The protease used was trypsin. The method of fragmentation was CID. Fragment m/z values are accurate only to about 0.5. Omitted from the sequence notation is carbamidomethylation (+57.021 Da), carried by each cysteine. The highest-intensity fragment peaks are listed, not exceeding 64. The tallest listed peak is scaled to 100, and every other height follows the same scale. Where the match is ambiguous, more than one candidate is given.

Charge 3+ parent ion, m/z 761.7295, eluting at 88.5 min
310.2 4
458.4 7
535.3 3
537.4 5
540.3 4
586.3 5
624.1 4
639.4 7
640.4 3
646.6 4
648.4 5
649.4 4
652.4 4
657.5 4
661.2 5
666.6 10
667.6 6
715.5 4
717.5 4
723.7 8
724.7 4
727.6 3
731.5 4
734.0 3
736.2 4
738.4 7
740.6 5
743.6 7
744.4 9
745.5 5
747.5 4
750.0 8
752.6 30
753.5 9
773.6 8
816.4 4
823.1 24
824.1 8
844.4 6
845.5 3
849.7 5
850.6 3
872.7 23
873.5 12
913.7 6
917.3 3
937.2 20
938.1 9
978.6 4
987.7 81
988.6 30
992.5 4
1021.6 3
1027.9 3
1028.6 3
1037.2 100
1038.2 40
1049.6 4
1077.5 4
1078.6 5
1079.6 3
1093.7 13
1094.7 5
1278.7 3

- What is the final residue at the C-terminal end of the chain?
  R = arginine.

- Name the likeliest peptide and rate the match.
    PLVTEVVVDEETKEEQPVSR | confident

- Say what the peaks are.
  {"310.2": "b3", "458.4": "y4", "540.3": "b5", "586.3": "y5", "639.4": "b6", "640.4": "b6 isotope", "666.6": "y11++", "738.4": "b7", "773.6": "y13++", "823.1": "y14++", "844.4": "y7", "845.5": "y7 isotope", "872.7": "y15++", "913.7": "b16++", "937.2": "y16++", "987.7": "y17++", "1037.2": "y18++", "1093.7": "y19++"}

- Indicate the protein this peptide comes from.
  28S ribosomal protein S28, mitochondrial (A0A8W8NEB6), residues 115 to 134.

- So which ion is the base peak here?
  The identity of the m/z 1037.2 peak is y18++: the last 18 residues (VTEVVVDEETKEEQPVSR), charge 2+.

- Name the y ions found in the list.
  y4, y5, y7, y11, y13, y14, y15, y16, y17, y18 and y19.